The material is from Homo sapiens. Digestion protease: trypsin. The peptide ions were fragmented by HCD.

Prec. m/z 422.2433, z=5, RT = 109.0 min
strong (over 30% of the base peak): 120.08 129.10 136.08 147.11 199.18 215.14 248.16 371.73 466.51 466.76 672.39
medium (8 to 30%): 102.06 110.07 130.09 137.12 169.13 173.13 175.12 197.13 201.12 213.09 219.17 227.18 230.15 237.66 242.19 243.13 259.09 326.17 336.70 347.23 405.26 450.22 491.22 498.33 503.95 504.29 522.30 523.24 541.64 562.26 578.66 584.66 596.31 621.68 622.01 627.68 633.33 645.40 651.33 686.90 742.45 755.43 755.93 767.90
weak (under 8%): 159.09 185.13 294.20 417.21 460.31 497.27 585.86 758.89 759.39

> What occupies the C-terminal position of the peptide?
K, lysine.

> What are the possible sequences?
* LLEEIHAMKELKPDIVTK [0.99]

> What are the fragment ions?
| m/z | ion |
|---|---|
| 102.06 | imm. E |
| 110.07 | imm. H |
| 129.10 | y1-18 |
| 130.09 | y1-17 |
| 147.11 | y1 |
| 199.18 | a2 |
| 227.18 | b2 |
| 230.15 | y2-18 |
| 248.16 | y2 |
| 326.17 | int. PDI |
| 336.70 | y6^2 |
| 347.23 | y3 |
| 460.31 | y4 |
| 503.95 | y13^3 |
| 504.29 | y13^3 13C |
| 541.64 | y14^3 |
| 584.66 | y15^3 |
| 585.86 | y10^2 |
| 627.68 | y16^3 |
| 672.39 | y6 |
| 686.90 | y12^2 |
| 755.43 | y13^2 |